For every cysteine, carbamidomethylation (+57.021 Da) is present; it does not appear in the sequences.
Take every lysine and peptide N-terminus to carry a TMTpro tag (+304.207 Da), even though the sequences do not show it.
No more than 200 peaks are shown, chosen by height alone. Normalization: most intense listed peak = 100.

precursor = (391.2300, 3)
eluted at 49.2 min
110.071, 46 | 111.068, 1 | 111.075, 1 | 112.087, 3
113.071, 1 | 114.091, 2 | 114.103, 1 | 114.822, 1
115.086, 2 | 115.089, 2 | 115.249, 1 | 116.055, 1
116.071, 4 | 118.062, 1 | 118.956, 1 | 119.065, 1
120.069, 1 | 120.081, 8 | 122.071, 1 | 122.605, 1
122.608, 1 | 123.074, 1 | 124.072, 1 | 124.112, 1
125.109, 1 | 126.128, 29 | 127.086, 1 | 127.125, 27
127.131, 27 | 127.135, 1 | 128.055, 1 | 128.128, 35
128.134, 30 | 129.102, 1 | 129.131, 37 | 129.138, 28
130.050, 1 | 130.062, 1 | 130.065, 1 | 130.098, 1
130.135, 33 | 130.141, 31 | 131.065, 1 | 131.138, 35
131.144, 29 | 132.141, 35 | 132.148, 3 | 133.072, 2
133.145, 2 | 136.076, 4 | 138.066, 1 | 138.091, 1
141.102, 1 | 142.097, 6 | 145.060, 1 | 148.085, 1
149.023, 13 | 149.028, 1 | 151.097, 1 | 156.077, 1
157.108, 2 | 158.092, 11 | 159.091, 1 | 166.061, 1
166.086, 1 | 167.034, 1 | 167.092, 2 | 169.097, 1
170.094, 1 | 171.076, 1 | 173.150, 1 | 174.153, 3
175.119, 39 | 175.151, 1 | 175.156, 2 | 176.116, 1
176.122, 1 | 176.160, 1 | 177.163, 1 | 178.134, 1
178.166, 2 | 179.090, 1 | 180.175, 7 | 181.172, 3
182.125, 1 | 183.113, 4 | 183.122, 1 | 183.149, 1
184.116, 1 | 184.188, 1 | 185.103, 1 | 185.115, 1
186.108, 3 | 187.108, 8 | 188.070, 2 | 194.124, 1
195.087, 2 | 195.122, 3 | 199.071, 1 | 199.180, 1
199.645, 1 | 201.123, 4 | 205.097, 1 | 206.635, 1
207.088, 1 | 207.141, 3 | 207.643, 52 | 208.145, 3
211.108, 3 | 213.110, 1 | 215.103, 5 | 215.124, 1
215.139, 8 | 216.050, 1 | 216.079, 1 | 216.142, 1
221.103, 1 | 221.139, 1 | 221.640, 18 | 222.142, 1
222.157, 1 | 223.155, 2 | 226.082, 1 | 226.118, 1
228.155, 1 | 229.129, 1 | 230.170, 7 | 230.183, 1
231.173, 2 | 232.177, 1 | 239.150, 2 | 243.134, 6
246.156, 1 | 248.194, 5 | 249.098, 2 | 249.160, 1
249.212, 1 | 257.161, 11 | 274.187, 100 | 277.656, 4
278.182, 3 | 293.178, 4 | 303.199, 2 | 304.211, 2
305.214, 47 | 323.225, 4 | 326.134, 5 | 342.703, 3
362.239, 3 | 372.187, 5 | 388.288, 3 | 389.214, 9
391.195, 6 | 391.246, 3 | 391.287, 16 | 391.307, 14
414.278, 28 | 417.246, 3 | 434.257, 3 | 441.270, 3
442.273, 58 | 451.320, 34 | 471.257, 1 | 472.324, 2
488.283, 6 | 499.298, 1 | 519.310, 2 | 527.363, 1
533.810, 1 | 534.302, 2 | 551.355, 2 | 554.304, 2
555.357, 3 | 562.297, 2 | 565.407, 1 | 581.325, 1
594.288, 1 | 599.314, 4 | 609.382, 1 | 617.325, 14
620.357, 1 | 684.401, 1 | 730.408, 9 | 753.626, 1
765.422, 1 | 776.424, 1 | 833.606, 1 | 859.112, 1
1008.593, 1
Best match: HIEAELR
Conf.: 30%
Other contenders: HIAEELR (20%)
These differ by one swap of neighbours.
Observed mass: 1170.668 Da
Ions assigned under the best match: 175.119 [y1], 417.246 [y3], 488.283 [y4], 617.325 [y5], 730.408 [y6], 442.273 [b1], 221.640 [b1++], 555.357 [b2], 278.182 [b2++], 684.401 [b3], 342.703 [b3++], 157.108 [y1-H2O], 158.092 [y1-NH3], 471.257 [y4-NH3], 599.314 [y5-H2O], 414.278 [a1], 527.363 [a2], 110.071 [imm(H)], 112.087 [imm(R-NH3)], 305.214 [tag ion], 126.128 [reporter], 127.125 [reporter], 127.131 [reporter], 127.135 [reporter], 128.128 [reporter], 128.134 [reporter], 129.131 [reporter], 129.138 [reporter], 130.135 [reporter], 130.141 [reporter], 131.138 [reporter], 131.144 [reporter], 132.141 [reporter], 132.148 [reporter], 133.145 [reporter], 111.075 [imm(H) isotope], 222.142 [b1++ isotope]

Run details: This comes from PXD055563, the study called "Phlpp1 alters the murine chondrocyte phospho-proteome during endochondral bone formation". The specimen is from Mus musculus. Digest: trypsin. Instrument for these spectra: Orbitrap Fusion Lumos.